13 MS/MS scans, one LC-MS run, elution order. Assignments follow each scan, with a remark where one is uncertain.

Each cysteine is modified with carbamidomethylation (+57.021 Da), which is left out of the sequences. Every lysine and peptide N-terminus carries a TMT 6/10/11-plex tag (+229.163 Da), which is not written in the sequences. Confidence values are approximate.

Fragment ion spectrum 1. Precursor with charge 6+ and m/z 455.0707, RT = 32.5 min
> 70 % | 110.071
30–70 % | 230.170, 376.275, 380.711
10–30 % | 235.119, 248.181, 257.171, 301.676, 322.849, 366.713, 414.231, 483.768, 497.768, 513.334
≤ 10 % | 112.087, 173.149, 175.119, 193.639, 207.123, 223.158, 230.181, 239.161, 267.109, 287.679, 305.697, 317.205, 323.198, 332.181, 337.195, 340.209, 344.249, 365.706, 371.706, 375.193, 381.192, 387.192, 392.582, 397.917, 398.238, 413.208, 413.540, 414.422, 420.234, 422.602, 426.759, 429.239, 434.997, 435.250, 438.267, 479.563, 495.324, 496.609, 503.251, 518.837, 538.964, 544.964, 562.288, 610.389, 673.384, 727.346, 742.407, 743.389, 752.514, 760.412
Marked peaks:
- 376.275: y1 +K
- 513.334: y2 +H
- 257.171: y2^2
- 610.389: y3 +P
- 305.697: y3^2
- 193.639: b1^2 +R
- 301.676: b3^2 +SE
- 673.384: b4 +A
- 337.195: b4^2
- 760.412: b5 +S
- 380.711: b5^2
- 429.239: b6^2 +P
- 497.768: b7^2 +H
- 332.181: b7^3
- 562.288: b8^2 +E
- 375.193: b8^3
- 413.208: b9^3 +N
- 495.324: y2-18
- 340.209: y4-98^2
- 518.837: y5-98^2
- 742.407: b5-18
- 743.389: b5-17
- 371.706: b5-18^2
- 420.234: b6-18^2
- 207.123: int. PH-28
- 235.119: int. PH
- 267.109: int. HE
- 110.071: imm H
- 112.087: imm R-17
- 230.170: cleaved tag
- 413.540: b9^3+i
Hits:
#1 RSEASPHENTNHKS(ph)PHK via the M+2 peak [0.95]
Intensity explained: 66%
Precursor neutral mass: 2724.381 Da (M+2 peak)

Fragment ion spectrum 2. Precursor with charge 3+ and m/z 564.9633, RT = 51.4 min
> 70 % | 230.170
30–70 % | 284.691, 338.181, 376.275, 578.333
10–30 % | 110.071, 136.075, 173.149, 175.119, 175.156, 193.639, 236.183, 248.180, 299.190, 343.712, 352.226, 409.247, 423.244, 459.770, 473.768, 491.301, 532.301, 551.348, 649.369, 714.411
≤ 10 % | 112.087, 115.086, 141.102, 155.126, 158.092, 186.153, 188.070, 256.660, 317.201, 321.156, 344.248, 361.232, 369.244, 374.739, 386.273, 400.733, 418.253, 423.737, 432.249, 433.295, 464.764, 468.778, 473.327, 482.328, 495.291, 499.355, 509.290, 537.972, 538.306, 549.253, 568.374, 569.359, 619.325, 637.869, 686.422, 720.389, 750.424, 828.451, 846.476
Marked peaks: none
Hits: not identified
Precursor neutral mass: 1691.868 Da

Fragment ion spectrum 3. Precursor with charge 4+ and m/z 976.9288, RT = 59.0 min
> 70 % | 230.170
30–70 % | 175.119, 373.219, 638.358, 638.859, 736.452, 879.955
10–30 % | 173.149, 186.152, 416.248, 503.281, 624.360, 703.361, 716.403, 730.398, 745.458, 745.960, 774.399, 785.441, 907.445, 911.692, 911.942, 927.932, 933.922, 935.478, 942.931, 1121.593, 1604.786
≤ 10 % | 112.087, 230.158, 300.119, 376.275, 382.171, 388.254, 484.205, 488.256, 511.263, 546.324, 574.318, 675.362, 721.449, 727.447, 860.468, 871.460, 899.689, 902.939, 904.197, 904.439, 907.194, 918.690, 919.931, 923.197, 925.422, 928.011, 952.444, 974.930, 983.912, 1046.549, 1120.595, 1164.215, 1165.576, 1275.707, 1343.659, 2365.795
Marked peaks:
- 175.119: y1 +R
- 373.219: y3 +PT
- 416.248: b1 +W
- 503.281: b2 +S
- 574.318: b3 +A
- 703.361: b4 +E
- 774.399: b5 +A
- 1275.707: b8 +SGK
- 638.358: b8^2
- 730.398: b10^2 +PS
- 879.955: b13^2 +PSD
- 1165.576: b20^2
- 388.254: a1
- 546.324: a3
- 675.362: a4
- 300.119: int. PSD
- 484.205: int. PSPSD
- 112.087: imm R-17
- 230.170: cleaved tag
- 638.859: b8^2+i
Hits:
#1 WSAEASGKPSPSDPGSGTATM(ox)MNSSS(ph)RGSS(ph)PTR via the M+2 peak [0.15]
#2 WSAEASGKPSPSDPGSGTATM(ox)MNSS(ph)SRGSS(ph)PTR via the M+2 peak [0.15]
#3 WSAEASGKPSPSDPGSGTATM(ox)MNSSSRGS(ph)S(ph)PTR via the M+2 peak [0.15]
#4 WSAEASGKPSPSDPGSGTATM(ox)MNS(ph)SSRGSS(ph)PTR via the M+2 peak [0.10]
The doubt is over which residue is modified.
Precursor neutral mass: 3903.686 Da (M+2 peak)

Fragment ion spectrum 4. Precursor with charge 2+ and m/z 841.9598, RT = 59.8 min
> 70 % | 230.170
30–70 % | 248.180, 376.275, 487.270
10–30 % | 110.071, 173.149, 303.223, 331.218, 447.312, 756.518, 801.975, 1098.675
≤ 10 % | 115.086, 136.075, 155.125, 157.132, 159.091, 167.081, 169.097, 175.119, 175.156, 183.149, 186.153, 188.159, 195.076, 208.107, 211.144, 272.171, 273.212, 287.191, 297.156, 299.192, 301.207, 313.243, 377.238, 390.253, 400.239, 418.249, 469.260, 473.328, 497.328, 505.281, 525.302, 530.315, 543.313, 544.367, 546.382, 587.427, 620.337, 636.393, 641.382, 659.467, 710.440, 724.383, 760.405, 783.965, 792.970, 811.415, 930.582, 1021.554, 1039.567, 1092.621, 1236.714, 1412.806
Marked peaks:
- 376.275: y1 +K
- 447.312: y2 +A
- 546.382: y3 +V
- 659.467: y4 +L
- 756.518: y5 +P
- 930.582: y7 +SS
- 1098.675: y9 +PA
- 331.218: b1 +T
- 418.249: b2 +S
- 400.239: b2-18
- 487.270: b3-98
- 1039.567: b9-98
- 303.223: a1
- 390.253: a2
- 792.970: p-98^2
- 230.170: cleaved tag
Hits:
#1 TSS(ph)PASSPLVAK [0.70]
#2 TSSPASS(ph)PLVAK [0.25]
The doubt is over which residue is modified.
Precursor neutral mass: 1681.905 Da

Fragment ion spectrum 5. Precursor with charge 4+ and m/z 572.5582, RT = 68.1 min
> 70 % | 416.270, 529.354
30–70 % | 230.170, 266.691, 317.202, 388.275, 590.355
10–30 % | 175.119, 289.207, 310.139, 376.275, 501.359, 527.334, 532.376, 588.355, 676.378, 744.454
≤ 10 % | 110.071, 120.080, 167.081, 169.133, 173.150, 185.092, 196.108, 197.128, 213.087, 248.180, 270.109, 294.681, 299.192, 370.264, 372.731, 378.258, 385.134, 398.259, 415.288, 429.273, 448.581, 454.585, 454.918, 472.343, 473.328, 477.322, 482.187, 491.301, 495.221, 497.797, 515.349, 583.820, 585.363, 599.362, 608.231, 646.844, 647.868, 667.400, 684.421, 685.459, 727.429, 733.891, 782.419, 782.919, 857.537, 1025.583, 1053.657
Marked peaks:
- 175.119: y1 +R
- 532.376: y2 +K
- 266.691: y2^2
- 744.454: y4 +PD
- 372.731: y4^2
- 857.537: y5 +L
- 429.273: y5^2
- 1053.657: y7 +PV
- 527.334: y7^2
- 317.202: b1 +S
- 416.270: b2 +V
- 529.354: b3 +L
- 515.349: y2-17
- 727.429: y4-17
- 590.355: y9-98^2
- 647.868: y10-98^2
- 676.378: y11-98^2
- 733.891: y12-98^2
- 782.419: y13-98^2
- 398.259: b2-18
- 289.207: a1
- 388.275: a2
- 501.359: a3
- 169.133: int. PV-28
- 185.092: int. PD-28
- 197.128: int. PV
- 213.087: int. PD
- 270.109: int. PDG
- 310.139: int. PPD
- 385.134: int. PDGN(deam)
- 482.187: int. PPDGN(deam)
- 230.170: cleaved tag
- 782.919: y13-98^2+i
Hits:
#1 SVLPPDGN(deam)GS(ph)PVLPDKR [0.90]
Precursor error: +0.5 ppm
Intensity explained: 77%
Precursor neutral mass: 2286.204 Da

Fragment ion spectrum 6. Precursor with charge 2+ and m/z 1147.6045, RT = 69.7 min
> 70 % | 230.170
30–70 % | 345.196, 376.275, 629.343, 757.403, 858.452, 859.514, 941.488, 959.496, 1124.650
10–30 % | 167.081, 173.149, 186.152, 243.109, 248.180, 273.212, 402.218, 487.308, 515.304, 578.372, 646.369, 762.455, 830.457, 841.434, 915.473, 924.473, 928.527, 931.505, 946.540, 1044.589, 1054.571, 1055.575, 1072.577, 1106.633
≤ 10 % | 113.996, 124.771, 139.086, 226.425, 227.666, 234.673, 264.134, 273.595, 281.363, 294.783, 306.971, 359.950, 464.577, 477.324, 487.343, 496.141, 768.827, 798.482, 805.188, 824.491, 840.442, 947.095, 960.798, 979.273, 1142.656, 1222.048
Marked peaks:
- 376.275: y1 +K
- 477.324: y2 +T
- 578.372: y3 +T
- 762.455: y5 +PS
- 859.514: y6 +P
- 345.196: b1 +D
- 402.218: b2 +G
- 515.304: b3 +L
- 629.343: b4 +N
- 757.403: b5 +Q
- 858.452: b6 +T
- 959.496: b7 +T
- 1072.577: b8 +I
- 928.527: y7-98
- 1124.650: y9-98
- 840.442: b6-18
- 841.434: b6-17
- 941.488: b7-18
- 1054.571: b8-18
- 487.308: a3
- 830.457: a6
- 931.505: a7
- 1044.589: a8
- 243.109: int. NQ
- 230.170: cleaved tag
Hits:
#1 DGLNQTTIPVS(ph)PPSTTK [0.99]
Precursor error: -1.2 ppm
Intensity explained: 69%
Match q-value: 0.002
Precursor neutral mass: 2293.194 Da

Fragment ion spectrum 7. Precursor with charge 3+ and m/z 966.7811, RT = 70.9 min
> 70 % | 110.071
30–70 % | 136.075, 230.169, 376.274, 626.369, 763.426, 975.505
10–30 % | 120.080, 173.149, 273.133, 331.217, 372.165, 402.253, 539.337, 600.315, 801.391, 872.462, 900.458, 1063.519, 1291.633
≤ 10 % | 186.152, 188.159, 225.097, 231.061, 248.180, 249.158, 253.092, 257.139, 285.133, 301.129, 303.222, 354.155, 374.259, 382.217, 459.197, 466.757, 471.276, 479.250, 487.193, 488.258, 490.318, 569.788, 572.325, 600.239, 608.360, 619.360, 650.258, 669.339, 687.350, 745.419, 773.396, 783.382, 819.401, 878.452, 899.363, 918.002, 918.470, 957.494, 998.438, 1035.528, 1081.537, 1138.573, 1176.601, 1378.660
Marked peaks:
- 376.274: y1 +K
- 539.337: y2 +Y
- 626.369: y3 +S
- 763.426: y4 +H
- 382.217: y4^2
- 878.452: y5 +D
- 975.505: y6 +P
- 488.258: y6^2
- 1138.573: y7 +Y
- 569.788: y7^2
- 331.217: b1 +T
- 402.253: b2 +A
- 899.363: b6
- 998.438: b7 +V
- 608.360: y3-18
- 745.419: y4-18
- 957.494: y6-18
- 479.250: y6-18^2
- 471.276: b3-98
- 600.315: b4-98
- 687.350: b5-98
- 801.391: b6-98
- 900.458: b7-98
- 1063.519: b8-98
- 1176.601: b9-98
- 303.222: a1
- 374.259: a2
- 225.097: int. HS
- 253.092: int. DH
- 257.139: int. FH-28
- 273.133: int. HY-28
- 285.133: int. FH
- 301.129: int. HY
- 354.155: int. SFH-18
- 372.165: int. SFH
- 600.239: int. PDHSY
- 110.071: imm H
- 120.080: imm F
- 136.075: imm Y
- 230.169: cleaved tag
Hits:
#1 TAS(ph)ESNVYLNSFHYPDHSYK via the M+1 peak [0.75]
#2 TASES(ph)NVYLNSFHYPDHSYK via the M+1 peak [0.15]
The doubt is over which residue is modified.
Precursor neutral mass: 2897.321 Da (M+1 peak)

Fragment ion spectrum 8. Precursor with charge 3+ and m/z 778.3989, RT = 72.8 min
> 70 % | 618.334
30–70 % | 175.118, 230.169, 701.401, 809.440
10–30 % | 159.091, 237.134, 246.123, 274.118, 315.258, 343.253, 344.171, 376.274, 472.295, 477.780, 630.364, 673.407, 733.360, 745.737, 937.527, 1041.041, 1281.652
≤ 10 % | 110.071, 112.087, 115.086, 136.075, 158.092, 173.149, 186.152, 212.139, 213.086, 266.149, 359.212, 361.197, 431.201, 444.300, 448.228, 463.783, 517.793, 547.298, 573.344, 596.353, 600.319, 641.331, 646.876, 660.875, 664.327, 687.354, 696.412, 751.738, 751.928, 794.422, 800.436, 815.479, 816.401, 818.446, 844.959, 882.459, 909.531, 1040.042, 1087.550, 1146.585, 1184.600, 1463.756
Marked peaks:
- 175.118: y1 +R
- 361.197: y2 +W
- 448.228: y3 +S
- 547.298: y4 +V
- 618.334: y5 +A
- 733.360: y6 +N(deam)
- 343.253: b1 +L
- 472.295: b2 +E
- 573.344: b3 +T
- 630.364: b4 +G
- 701.401: b5 +A
- 477.780: b7^2 +PR
- 660.875: b11^2
- 158.092: y1-17
- 344.171: y2-17
- 431.201: y3-17
- 600.319: y5-18
- 816.401: y7-98
- 1087.550: y10-98
- 1184.600: y11-98
- 1281.652: y12-98
- 641.331: y12-98^2
- 882.459: y17-98^2
- 937.527: b7-17
- 517.793: b8-17^2
- 751.928: b13-98^2
- 809.440: b14-98^2
- 844.959: b15-98^2
- 315.258: a1
- 444.300: a2
- 673.407: a5
- 745.737: p-98^3
- 246.123: int. SW-28
- 266.149: int. PPA
- 274.118: int. SW
- 112.087: imm R-17
- 159.091: imm W
- 230.169: cleaved tag
Hits:
#1 LETGAPRPPATVT(ph)N(deam)AVSWR [0.90]
Precursor error: -1.3 ppm
Intensity explained: 77%
Precursor neutral mass: 2332.175 Da

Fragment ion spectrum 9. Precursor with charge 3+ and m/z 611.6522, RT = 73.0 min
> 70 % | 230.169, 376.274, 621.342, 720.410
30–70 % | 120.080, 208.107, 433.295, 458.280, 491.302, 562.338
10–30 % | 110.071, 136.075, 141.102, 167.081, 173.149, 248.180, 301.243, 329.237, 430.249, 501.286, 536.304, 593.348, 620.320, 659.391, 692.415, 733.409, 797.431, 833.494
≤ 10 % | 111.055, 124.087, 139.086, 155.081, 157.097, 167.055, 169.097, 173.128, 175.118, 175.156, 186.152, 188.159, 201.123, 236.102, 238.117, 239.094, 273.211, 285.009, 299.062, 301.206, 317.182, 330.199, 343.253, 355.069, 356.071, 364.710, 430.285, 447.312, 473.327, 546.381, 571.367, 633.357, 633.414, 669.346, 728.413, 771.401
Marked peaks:
- 376.274: y1 +K
- 491.302: y2 +D
- 562.338: y3 +A
- 659.391: y4 +P
- 330.199: y4^2
- 329.237: b1 +V
- 458.280: b2 +E
- 621.342: b3 +Y
- 720.410: b4 +V
- 833.494: b5 +L
- 728.413: y5-98
- 364.710: y5-98^2
- 301.243: a1
- 430.285: a2
- 593.348: a3
- 692.415: a4
- 141.102: int. PA-28
- 169.097: int. PA
- 173.128: int. LS-28
- 201.123: int. LS
- 136.075: imm Y
- 230.169: cleaved tag
Hits:
#1 VEYVLSSS(ph)PADK [0.80]
#2 VEYVLS(ph)SSPADK [0.10]
#3 VEYVLSS(ph)SPADK [0.05]
The doubt is over which residue is modified.
Precursor neutral mass: 1831.935 Da

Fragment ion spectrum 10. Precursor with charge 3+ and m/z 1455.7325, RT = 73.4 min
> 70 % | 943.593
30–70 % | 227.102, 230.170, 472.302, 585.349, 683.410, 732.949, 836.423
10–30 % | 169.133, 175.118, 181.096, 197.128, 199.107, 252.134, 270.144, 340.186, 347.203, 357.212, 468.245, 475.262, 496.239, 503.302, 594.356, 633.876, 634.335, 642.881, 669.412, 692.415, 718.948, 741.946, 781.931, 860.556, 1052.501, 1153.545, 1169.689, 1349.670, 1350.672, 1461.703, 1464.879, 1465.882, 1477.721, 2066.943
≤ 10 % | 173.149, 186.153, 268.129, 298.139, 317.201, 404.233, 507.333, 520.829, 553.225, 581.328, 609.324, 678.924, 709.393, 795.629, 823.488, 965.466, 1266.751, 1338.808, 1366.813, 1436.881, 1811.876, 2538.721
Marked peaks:
- 175.118: y1 +R
- 347.203: y3 +AT
- 475.262: y4 +Q
- 836.423: y7 +PTY
- 965.466: y8 +E
- 1052.501: y9 +S
- 1153.545: y10 +T
- 1349.670: y12 +PV
- 1477.721: y13 +Q
- 317.201: b1 +S
- 404.233: b2 +S
- 503.302: b3 +V
- 860.556: b4 +K
- 634.335: b7^2 +T(ph)PE
- 781.931: b10^2 +PVV
- 943.593: b5-98
- 472.302: b5-98^2
- 520.829: b6-98^2
- 1169.689: b7-98
- 585.349: b7-98^2
- 1266.751: b8-98
- 633.876: b8-98^2
- 683.410: b9-98^2
- 1464.879: b10-98
- 732.949: b10-98^2
- 169.133: int. PV-28
- 181.096: int. PT-18
- 197.128: int. PV
- 199.107: int. PT
- 227.102: int. PE
- 252.134: int. PTA-18
- 270.144: int. PTA
- 298.139: int. APE
- 340.186: int. PEL
- 468.245: int. PELQ
- 496.239: int. PTAPE
- 609.324: int. PTAPEL
- 230.170: cleaved tag
- 1350.672: y12+i
- 1465.882: b10-98+i
Hits:
#1 SSVKT(ph)PEPVVPTAPELQPSTSTDQPVTSEPTYQATR via the M+1 peak [0.99]
Intensity explained: 79%
Precursor neutral mass: 4364.176 Da (M+1 peak)

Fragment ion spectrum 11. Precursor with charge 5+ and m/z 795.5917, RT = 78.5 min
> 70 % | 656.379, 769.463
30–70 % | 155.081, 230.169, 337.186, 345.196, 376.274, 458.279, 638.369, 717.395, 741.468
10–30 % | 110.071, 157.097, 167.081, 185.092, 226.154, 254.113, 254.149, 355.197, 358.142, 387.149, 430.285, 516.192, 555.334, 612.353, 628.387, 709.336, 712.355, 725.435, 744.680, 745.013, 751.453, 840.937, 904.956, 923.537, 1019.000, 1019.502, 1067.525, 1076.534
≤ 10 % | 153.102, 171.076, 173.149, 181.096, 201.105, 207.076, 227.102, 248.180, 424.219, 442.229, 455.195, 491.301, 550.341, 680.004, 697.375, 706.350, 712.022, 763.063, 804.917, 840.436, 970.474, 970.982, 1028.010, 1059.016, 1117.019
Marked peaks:
- 376.274: y1 +K
- 491.301: y2 +D
- 717.395: y4 +PE
- 345.196: b1 +D
- 458.279: b2 +L
- 555.334: b3 +P
- 656.379: b4 +T
- 769.463: b5 +I
- 923.537: b7 +PG
- 697.375: y10-98^2
- 804.917: y12-98^2
- 840.436: y13-98^2
- 904.956: y14-98^2
- 638.369: b4-18
- 751.453: b5-18
- 430.285: a2
- 628.387: a4
- 741.468: a5
- 155.081: int. PG
- 157.097: int. GV
- 167.081: int. SP-18
- 185.092: int. SP
- 227.102: int. EP
- 254.149: int. PGV
- 355.197: int. PGVT
- 387.149: int. PSSD
- 442.229: int. PGVTS
- 516.192: int. PSSDE
- 110.071: imm H
- 230.169: cleaved tag
- 840.937: y13-98^2+i
Hits:
#1 DLPTIPGVTSPSSDEPPM(ox)EASQSHLRNS(ph)PEDK via the M+1 peak [0.70]
#2 DLPTIPGVTSPSSDEPPM(ox)EASQS(ph)HLRNSPEDK via the M+1 peak [0.15]
The doubt is over which residue is modified.
Precursor neutral mass: 3972.922 Da (M+1 peak)

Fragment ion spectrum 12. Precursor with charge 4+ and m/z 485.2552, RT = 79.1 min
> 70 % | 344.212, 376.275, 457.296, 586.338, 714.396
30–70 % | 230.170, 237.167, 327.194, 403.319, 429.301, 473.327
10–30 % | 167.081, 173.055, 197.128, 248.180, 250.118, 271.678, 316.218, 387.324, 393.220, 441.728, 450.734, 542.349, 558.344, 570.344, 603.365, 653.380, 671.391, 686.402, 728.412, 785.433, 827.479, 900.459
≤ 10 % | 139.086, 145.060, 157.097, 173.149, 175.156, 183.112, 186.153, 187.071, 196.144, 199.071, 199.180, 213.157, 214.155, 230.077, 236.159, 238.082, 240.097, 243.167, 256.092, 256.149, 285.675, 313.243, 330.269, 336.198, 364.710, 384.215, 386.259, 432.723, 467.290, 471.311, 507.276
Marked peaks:
- 376.275: y1 +K
- 473.327: y2 +P
- 237.167: y2^2
- 344.212: b1 +N
- 457.296: b2 +L
- 586.338: b3 +E
- 714.396: b4 +Q
- 827.479: b5 +I
- 542.349: y3-98
- 271.678: y3-98^2
- 671.391: y4-98
- 336.198: y4-98^2
- 728.412: y5-98
- 364.710: y5-98^2
- 785.433: y6-98
- 393.220: y6-98^2
- 900.459: y7-98
- 450.734: y7-98^2
- 507.276: y8-98^2
- 316.218: a1
- 429.301: a2
- 558.344: a3
- 686.402: a4
- 145.060: int. N(deam)G-28
- 173.055: int. N(deam)G
- 187.071: int. GE
- 230.077: int. N(deam)GG
- 230.170: cleaved tag
Hits:
#1 NLEQILN(deam)GGES(ph)PK [0.90]
Precursor error: +0.2 ppm
Intensity explained: 71%
Precursor neutral mass: 1936.992 Da

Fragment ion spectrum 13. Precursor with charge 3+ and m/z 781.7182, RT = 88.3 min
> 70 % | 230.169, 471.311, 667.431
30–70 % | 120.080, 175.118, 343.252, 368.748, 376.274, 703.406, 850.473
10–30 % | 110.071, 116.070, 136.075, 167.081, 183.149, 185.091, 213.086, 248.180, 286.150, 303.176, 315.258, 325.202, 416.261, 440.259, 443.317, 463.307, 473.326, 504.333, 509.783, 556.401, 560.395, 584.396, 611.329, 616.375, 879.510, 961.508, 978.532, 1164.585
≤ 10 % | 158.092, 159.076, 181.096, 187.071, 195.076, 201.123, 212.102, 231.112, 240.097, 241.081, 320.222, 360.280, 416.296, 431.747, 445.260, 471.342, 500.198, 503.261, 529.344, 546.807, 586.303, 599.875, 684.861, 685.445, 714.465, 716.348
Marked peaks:
- 175.118: y1 +R
- 303.176: y2 +Q
- 416.261: y3 +I
- 529.344: y4 +L
- 616.375: y5 +S
- 703.406: y6 +S
- 850.473: y7 +F
- 978.532: y8 +Q
- 1164.585: y10 +GE
- 343.252: b1 +L
- 471.311: b2 +Q
- 584.396: b3 +I
- 158.092: y1-17
- 286.150: y2-17
- 961.508: y8-17
- 667.431: b4-98
- 879.510: b6-98
- 315.258: a1
- 443.317: a2
- 556.401: a3
- 159.076: int. GE-28
- 185.091: int. PD-28
- 187.071: int. GE
- 201.123: int. SL
- 213.086: int. PD
- 120.080: imm F
- 230.169: cleaved tag
Hits:
#1 LQIT(ph)PDSNGEQFSSLIQR via the M+1 peak [0.80]
#2 LQITPDS(ph)N(deam)GEQFSSLIQR [0.15]
Precursor neutral mass: 2342.133 Da (M+1 peak)

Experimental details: The sample under study is from Homo sapiens. Sample details: material: biliary tract cancer cells; strain: KKU-100; time: 15 min; extract: Fe(III)-IMAC phosphopeptide enrichment. Enzyme used for proteolysis: trypsin. The instrument in this experiment was Q Exactive.